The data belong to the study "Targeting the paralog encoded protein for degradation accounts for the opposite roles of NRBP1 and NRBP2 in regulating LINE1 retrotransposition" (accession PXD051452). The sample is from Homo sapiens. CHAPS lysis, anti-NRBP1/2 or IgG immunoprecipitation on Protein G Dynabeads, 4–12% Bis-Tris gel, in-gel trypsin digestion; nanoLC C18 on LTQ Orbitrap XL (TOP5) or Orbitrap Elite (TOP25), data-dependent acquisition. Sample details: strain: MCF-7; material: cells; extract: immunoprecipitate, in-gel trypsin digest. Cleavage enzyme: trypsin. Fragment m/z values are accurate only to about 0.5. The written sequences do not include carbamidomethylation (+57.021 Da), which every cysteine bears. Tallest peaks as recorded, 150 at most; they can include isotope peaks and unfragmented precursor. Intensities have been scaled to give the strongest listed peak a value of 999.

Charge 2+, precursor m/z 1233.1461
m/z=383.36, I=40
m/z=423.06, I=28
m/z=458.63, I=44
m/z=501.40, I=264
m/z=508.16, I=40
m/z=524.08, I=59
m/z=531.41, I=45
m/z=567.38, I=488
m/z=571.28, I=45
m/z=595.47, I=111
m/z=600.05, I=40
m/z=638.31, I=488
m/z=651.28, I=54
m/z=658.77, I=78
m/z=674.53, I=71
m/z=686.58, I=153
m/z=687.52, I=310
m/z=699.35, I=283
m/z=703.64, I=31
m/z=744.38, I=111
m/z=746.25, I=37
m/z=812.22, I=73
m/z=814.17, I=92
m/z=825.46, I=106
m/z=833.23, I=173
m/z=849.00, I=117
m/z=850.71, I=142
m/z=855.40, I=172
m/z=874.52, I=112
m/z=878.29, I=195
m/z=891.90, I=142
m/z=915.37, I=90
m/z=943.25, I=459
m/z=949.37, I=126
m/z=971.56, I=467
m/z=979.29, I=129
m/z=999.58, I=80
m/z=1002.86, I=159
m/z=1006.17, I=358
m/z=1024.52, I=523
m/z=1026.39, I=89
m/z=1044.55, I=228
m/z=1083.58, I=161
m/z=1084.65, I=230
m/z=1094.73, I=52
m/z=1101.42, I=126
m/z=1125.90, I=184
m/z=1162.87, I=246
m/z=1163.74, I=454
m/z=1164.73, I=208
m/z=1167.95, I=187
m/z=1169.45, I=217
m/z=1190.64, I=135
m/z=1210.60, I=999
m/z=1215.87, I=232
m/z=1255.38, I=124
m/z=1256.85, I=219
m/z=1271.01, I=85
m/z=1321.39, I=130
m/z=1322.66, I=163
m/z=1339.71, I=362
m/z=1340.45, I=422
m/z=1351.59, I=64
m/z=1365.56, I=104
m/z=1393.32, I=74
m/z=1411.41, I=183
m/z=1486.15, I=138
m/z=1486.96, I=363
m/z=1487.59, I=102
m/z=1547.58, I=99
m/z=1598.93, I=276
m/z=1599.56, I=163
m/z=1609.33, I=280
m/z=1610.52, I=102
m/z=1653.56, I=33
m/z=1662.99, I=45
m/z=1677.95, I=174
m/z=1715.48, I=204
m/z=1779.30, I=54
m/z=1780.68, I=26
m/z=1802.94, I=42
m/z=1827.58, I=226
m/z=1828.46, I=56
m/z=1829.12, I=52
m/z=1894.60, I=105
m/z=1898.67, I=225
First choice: (+26)-NLEALALDLM(ox)EPEQAVDLTLPK [90%]
PTMs: an acetaldehyde adduct on the N-terminus and oxidation on M10
Share of listed intensity explained: 23%
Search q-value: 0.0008
From protein: X-ray repair cross-complementing protein 6 (XRCC6, P12956)
Location: 489-510
Observed mass: 2464.278 Da
Annotated peaks:
383.36 b3
567.38 b5
571.28 y5
638.31 b6
686.58 y6
979.29 b9
1210.60 y11
1255.38 b11
1322.66 y12-NH3
1339.71 y12
1486.96 y13
1599.56 y14